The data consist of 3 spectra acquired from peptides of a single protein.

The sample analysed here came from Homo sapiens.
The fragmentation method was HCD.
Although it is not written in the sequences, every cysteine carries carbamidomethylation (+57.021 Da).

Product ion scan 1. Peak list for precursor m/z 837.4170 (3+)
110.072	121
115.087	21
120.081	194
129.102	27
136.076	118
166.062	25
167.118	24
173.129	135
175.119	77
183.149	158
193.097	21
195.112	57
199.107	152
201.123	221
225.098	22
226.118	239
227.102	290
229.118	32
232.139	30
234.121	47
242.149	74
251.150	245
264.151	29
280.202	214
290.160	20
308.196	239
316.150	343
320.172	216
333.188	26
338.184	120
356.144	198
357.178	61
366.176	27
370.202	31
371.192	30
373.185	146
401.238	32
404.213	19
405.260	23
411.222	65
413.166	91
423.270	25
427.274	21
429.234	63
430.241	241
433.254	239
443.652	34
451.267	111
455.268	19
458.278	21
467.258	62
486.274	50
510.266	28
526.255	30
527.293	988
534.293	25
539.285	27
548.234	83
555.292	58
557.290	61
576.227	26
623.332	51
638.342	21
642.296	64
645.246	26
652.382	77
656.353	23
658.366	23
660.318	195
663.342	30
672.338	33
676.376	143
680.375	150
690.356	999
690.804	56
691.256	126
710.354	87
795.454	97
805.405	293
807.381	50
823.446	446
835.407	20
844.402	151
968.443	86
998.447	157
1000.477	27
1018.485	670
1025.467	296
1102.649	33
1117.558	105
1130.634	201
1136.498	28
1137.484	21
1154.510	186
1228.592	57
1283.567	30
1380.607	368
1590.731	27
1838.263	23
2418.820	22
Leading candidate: IHSIPQFPPIPEEGYDYPPTGR 99%
Peak assignments: [(175.12, "y(1)"), (232.14, "y(2)"), (333.19, "y(3)"), (430.24, "y(4)"), (527.29, "y(5)"), (264.15, "y(5)(2+)"), (690.36, "y(6)"), (968.44, "y(8)"), (1025.47, "y(9)"), (1154.51, "y(10)"), (1380.61, "y(12)"), (690.80, "y(12)(2+)"), (1590.73, "y(14)"), (844.40, "y(15)(2+)"), (251.15, "b(2)"), (338.18, "b(3)"), (451.27, "b(4)"), (676.38, "b(6)"), (823.45, "b(7)"), (1130.63, "b(10)"), (510.27, "y(5)-NH3"), (1136.50, "y(10)-H2O"), (1137.48, "y(10)-NH3"), (320.17, "b(3)-H2O"), (433.25, "b(4)-H2O"), (658.37, "b(6)-H2O"), (423.27, "a(4)"), (795.45, "a(7)"), (167.12, "internal-PP-CO"), (173.13, "internal-SI-CO"), (195.11, "internal-PP"), (199.11, "internal-PT"), (201.12, "internal-SI"), (225.10, "internal-HS"), (226.12, "internal-PQ"), (227.10, "internal-PE"), (308.20, "internal-PPI"), (356.14, "internal-PEE"), (373.19, "internal-PQF"), (413.17, "internal-PEEG"), (455.27, "internal-FPPI"), (486.27, "internal-IPQF"), (534.29, "internal-PPIPE"), (576.23, "internal-PEEGY"), (680.38, "internal-PQFPPI"), (691.26, "internal-PEEGYD"), (110.07, "immonium H"), (120.08, "immonium F"), (136.08, "immonium Y")]

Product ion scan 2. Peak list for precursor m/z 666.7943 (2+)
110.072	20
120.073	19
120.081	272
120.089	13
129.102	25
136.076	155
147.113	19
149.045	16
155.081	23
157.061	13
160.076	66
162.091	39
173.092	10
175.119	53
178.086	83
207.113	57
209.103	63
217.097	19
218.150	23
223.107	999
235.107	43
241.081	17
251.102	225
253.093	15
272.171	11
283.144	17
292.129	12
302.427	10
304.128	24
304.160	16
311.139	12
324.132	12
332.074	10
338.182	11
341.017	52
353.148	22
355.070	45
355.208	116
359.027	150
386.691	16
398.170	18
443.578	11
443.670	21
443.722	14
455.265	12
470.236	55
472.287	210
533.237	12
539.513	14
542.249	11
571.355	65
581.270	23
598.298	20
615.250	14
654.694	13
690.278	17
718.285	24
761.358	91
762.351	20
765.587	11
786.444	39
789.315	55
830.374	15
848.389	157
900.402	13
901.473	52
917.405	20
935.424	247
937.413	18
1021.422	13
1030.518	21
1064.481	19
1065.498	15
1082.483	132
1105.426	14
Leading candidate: SYFSSYQDHAK 99%
Peak assignments: [(147.11, "y(1)"), (218.15, "y(2)"), (355.21, "y(3)"), (470.24, "y(4)"), (598.30, "y(5)"), (761.36, "y(6)"), (848.39, "y(7)"), (935.42, "y(8)"), (1082.48, "y(9)"), (251.10, "b(2)"), (398.17, "b(3)"), (129.10, "y(1)-H2O"), (338.18, "y(3)-NH3"), (581.27, "y(5)-NH3"), (830.37, "y(7)-H2O"), (917.41, "y(8)-H2O"), (1064.48, "y(9)-H2O"), (533.24, "y(9)-NH3(2+)"), (223.11, "a(2)"), (207.11, "internal-FS-CO"), (209.10, "internal-HA"), (217.10, "internal-FS-H2O"), (235.11, "internal-FS"), (253.09, "internal-DH"), (283.14, "internal-YF-CO"), (292.13, "internal-YQ"), (311.14, "internal-YF"), (324.13, "internal-DHA"), (110.07, "immonium H"), (120.08, "immonium F"), (136.08, "immonium Y")]

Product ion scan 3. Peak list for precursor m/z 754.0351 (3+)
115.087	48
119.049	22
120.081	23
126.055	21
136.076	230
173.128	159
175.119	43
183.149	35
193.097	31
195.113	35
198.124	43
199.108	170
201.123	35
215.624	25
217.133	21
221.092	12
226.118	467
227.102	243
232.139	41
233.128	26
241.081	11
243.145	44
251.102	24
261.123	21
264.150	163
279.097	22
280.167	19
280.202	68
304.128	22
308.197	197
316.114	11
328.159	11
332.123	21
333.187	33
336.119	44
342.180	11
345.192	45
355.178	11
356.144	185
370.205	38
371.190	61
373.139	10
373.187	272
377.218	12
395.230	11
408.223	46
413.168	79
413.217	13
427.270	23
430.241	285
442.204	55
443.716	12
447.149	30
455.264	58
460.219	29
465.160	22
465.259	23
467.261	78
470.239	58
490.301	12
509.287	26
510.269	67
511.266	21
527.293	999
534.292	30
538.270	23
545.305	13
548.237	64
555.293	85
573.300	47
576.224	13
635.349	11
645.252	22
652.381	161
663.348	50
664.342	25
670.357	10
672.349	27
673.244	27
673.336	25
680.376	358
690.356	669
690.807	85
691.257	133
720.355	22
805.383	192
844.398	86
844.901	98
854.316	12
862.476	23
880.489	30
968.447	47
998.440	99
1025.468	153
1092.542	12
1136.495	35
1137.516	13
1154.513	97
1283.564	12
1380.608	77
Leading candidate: SIPQFPPIPEEGYDYPPTGR 99%
Peak assignments: [(175.12, "y(1)"), (232.14, "y(2)"), (333.19, "y(3)"), (430.24, "y(4)"), (215.62, "y(4)(2+)"), (527.29, "y(5)"), (264.15, "y(5)(2+)"), (690.36, "y(6)"), (805.38, "y(7)"), (968.45, "y(8)"), (1025.47, "y(9)"), (1154.51, "y(10)"), (1283.56, "y(11)"), (1380.61, "y(12)"), (690.81, "y(12)(2+)"), (844.40, "y(15)(2+)"), (201.12, "b(2)"), (573.30, "b(5)"), (670.36, "b(6)"), (880.49, "b(8)"), (413.22, "y(4)-NH3"), (509.29, "y(5)-H2O"), (510.27, "y(5)-NH3"), (672.35, "y(6)-H2O"), (673.34, "y(6)-NH3"), (1136.50, "y(10)-H2O"), (280.17, "b(3)-H2O"), (408.22, "b(4)-H2O"), (555.29, "b(5)-H2O"), (862.48, "b(8)-H2O"), (173.13, "a(2)"), (545.31, "a(5)"), (193.10, "internal-GY-CO"), (195.11, "internal-PP"), (198.12, "internal-PQ-CO"), (199.11, "internal-PT"), (221.09, "internal-GY"), (226.12, "internal-PQ"), (227.10, "internal-PE"), (233.13, "internal-YP-CO"), (251.10, "internal-YD-CO"), (261.12, "internal-YP"), (279.10, "internal-YD"), (308.20, "internal-PPI"), (316.11, "internal-EEG"), (336.12, "internal-GYD"), (342.18, "internal-FPP"), (356.14, "internal-PEE"), (373.19, "internal-PQF"), (413.17, "internal-PEEG"), (455.26, "internal-FPPI"), (465.16, "internal-EGYD"), (470.24, "internal-PQFP"), (534.29, "internal-PPIPE"), (680.38, "internal-PQFPPI"), (691.26, "internal-PEEGYD"), (120.08, "immonium F"), (136.08, "immonium Y"), (844.90, "y(15)(2+) 13C")]

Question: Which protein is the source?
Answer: Deoxyribonuclease-2-beta (DNASE2B, Q8WZ79).

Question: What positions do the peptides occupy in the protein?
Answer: IHSIPQFPPIPEEGYDYPPTGR (142-163), SIPQFPPIPEEGYDYPPTGR (144-163), SYFSSYQDHAK (297-307).

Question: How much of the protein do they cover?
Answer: Coverage 9% (33/361 residues).